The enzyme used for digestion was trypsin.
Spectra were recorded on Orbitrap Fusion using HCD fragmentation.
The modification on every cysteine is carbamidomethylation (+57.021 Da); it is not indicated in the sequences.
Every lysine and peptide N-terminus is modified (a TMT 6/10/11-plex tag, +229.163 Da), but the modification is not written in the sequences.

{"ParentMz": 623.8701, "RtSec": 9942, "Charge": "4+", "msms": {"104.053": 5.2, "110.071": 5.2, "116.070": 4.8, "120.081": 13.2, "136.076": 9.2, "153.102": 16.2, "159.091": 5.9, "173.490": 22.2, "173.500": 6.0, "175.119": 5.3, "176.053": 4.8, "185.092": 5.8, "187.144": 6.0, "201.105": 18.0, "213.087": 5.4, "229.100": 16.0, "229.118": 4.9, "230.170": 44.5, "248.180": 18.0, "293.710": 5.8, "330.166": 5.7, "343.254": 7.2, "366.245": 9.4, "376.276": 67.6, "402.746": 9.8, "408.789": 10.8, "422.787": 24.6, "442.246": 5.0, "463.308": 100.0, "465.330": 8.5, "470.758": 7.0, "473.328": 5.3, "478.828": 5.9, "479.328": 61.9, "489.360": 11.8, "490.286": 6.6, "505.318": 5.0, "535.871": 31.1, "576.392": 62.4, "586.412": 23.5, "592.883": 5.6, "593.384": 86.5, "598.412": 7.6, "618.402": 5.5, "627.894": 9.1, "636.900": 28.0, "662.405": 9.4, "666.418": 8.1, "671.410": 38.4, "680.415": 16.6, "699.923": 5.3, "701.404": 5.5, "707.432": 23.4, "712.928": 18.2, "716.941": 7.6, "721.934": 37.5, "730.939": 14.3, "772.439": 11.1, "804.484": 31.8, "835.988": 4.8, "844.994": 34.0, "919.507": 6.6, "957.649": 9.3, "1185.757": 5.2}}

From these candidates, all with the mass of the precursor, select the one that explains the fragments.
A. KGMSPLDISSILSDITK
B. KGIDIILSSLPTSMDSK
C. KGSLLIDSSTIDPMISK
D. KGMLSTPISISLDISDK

C

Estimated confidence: 99%
Fragment annotation:
M immonium	104.053
int(DP-CO)	185.092
int(PM-CO)	201.105
int(DP)	213.087
int(PM)	229.100
int(ID)	229.118
whole tag	230.170
int(TID)	330.166
b3²⁺	366.245
y1	376.276
y5²⁺	402.746
b4²⁺	422.787
y2	463.308
b5²⁺	479.328
b6²⁺	535.871
y3	576.392
b7²⁺	593.384
b8-H2O²⁺	627.894
b8²⁺	636.900
b9-H2O²⁺	671.410
b9²⁺	680.415
y4	707.432
b10-H2O²⁺	721.934
b10²⁺	730.939
y5	804.484
b12-H2O²⁺	835.988
b12²⁺	844.994
y6	919.507
b5	957.649
b7	1185.757